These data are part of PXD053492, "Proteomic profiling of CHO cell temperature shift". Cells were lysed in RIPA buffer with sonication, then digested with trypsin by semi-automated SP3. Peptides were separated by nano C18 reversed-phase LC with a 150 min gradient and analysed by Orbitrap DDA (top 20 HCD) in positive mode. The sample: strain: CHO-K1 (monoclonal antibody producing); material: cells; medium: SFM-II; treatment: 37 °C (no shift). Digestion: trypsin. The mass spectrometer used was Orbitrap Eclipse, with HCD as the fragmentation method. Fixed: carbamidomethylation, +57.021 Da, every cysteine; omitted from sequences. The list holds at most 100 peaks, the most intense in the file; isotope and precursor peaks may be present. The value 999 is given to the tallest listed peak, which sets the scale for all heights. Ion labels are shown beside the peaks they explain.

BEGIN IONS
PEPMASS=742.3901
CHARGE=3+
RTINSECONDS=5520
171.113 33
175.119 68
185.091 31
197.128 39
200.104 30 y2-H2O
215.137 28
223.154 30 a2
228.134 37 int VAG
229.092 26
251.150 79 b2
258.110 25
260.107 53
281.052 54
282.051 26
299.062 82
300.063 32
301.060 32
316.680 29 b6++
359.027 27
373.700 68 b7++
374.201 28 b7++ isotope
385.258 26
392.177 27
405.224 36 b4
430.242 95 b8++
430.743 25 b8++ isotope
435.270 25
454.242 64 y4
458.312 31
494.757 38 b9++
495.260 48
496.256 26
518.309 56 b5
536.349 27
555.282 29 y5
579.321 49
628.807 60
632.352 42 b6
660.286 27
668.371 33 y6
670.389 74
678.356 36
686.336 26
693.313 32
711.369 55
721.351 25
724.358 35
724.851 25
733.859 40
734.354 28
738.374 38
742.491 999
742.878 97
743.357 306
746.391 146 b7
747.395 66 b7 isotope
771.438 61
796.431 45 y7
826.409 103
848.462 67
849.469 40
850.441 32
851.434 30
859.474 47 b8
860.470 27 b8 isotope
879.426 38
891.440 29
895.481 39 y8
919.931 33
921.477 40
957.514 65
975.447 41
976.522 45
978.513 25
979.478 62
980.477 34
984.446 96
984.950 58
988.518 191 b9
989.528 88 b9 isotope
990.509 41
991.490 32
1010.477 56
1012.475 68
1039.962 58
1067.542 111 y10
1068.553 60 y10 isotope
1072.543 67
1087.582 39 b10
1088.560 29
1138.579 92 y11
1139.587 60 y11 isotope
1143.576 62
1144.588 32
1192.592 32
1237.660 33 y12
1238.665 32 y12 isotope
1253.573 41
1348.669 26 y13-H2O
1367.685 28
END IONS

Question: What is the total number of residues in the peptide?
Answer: Number of residues: 21.

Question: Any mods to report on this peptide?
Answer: No modification to report.

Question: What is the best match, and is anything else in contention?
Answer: {"HLPGINNLEVAGDVQLTHVQA": "99%"}
Probable second peptide in the scan: GVGQADWTPDLGLR (2+, m/z 742.88): 175.119 -> y1; 670.389 -> y6; 771.438 -> y7; 957.514 -> y8; 1072.543 -> y9; 1143.576 -> y10